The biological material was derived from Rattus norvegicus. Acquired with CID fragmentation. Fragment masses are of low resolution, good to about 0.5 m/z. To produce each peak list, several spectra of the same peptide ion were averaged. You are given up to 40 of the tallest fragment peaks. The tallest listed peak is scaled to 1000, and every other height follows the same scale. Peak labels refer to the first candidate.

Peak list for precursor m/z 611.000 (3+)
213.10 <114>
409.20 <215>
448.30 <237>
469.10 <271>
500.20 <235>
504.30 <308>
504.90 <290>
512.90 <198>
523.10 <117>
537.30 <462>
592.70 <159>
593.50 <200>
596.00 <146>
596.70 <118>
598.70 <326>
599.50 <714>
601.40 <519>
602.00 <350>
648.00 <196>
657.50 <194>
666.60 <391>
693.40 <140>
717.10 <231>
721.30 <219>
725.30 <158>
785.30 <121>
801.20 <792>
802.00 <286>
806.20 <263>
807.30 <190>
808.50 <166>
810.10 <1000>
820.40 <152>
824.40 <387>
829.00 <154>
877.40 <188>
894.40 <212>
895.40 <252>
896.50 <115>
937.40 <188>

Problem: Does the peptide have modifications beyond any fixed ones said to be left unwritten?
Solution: The answer is no.

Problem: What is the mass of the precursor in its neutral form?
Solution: 1829.978 Da; that is (m/z − 1.00728) times 3.

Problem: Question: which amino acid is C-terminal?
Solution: R, that is, arginine.

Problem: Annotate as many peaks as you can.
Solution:
  810.10 y14^2
  537.30 y4
  666.60 y12^2
  824.40 b7
  598.70 b11^2
  504.30 y9^2
  469.10 b8^2
  500.20 b4
  717.10 y13^2
  409.20 y3
  894.40 y8
  512.90 b9^2
  648.00 b12^2
  657.50 y12-H2O^2
  937.40 b8
  877.40 y8-NH3
  725.30 b6
  829.00 b15^2
  693.40 y6
  785.30 b14^2
  213.10 b2

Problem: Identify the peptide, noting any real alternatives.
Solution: VLWTPQVLSNGVQFSR (0.99)

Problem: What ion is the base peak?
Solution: m/z 810.10 is assigned as y14^2, that is, the last 14 residues (WTPQVLSNGVQFSR), charge 2+.